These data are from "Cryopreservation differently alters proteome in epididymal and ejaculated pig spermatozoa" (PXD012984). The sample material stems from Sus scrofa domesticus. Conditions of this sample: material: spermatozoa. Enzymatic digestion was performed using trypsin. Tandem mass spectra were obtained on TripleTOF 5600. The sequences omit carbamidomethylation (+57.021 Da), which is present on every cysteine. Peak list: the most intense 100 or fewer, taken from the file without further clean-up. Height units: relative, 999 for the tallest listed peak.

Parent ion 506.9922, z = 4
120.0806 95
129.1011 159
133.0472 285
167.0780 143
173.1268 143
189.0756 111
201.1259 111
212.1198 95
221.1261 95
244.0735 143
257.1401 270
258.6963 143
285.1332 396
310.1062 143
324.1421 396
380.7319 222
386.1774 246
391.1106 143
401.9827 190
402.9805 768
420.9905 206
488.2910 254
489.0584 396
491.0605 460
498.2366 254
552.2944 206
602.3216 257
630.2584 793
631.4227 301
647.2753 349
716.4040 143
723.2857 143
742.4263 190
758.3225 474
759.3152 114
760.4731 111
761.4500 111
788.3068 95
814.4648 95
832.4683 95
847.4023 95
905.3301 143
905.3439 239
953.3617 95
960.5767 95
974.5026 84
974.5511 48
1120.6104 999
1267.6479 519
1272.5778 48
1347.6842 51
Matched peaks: 258.6963 = y4++ | 631.4227 = y5+ +D | 760.4731 = y6+ +E | 380.7319 = y6++ | 960.5767 = y8+ +TV | 1120.6104 = y9+ +C | 1267.6479 = y10+ +M[+15.9949] | 285.1332 = b2+ +HF | 386.1774 = b3+ +T | 630.2584 = b5+ +ED | 758.3225 = b6+ +Q | 905.3439 = b7+ +M[+15.9949] | 129.1011 = y1-H2O+ | 552.2944 = y9-NH3++ | 257.1401 = a2+ | 201.1259 = internal-TV | 120.0806 = immonium F
ID: HFTEDQM[+15.9949]CTVEDIKKK, probability 99%
Modifications: oxidation on M7
Share of listed intensity explained: 46%
Bonds covered: 9 of 15
Protein match: Actin-like protein 7A (ACTL7A, A0A8D0SCJ4)
Taxon: Sus scrofa